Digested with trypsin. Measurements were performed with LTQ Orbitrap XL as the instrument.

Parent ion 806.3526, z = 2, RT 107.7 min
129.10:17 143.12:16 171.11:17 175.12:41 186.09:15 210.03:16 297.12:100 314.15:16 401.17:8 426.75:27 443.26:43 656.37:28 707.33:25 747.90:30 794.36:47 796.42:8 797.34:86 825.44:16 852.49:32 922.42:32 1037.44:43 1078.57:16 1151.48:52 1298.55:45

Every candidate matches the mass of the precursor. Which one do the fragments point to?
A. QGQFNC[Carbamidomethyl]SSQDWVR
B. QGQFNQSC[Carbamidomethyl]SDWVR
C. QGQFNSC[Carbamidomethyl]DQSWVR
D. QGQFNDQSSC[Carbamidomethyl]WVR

Choice D, QGQFNDQSSC[Carbamidomethyl]WVR.

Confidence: very high, 99%
Peaks accounted for: 175.12 y1+, 707.33 y5+, 794.36 y6+, 922.42 y7+, 1037.44 y8+, 1151.48 y9+, 1298.55 y10+, 186.09 b2+, 314.15 b3+, 297.12 b3-NH3+, 797.34 precursor-H2O++